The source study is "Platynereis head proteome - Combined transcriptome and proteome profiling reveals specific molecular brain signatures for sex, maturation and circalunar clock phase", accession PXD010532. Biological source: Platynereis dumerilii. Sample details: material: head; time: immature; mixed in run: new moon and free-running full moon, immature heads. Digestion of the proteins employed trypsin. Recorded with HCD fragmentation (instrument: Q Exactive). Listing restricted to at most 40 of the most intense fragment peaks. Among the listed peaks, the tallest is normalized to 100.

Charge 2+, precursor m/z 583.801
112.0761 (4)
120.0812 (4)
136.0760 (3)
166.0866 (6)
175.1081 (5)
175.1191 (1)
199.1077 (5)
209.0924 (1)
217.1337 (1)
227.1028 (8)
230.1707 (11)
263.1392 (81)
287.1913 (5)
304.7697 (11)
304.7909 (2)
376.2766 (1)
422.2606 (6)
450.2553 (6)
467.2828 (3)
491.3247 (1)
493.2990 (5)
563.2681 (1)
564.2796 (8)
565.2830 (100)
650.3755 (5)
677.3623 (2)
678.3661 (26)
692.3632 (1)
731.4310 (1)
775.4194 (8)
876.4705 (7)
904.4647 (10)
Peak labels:
120.0812,immonium F
136.0760,immonium Y
166.0866,y1
199.1077,PE-CO internal
209.0924,PE-H2O internal
227.1028,PE internal
230.1707,tag ion
263.1392,y2
287.1913,b1
422.2606,a2
450.2553,b2
565.2830,b3
650.3755,a4
678.3661,b4
775.4194,b5
876.4705,a6
904.4647,b6
Interpretation: [TMT6plex]-GYDIPEPF
How sure: 0.99
Mods: a TMT 6/10/11-plex tag on the N-terminus; Elemental formula: C53[13C]4H80N9[15N]O16; Explained intensity: 86%; Backbone bonds with an ion: 7 of 7; Neutral mass: 1165.587 Da; Specificity: one end was not made by the enzyme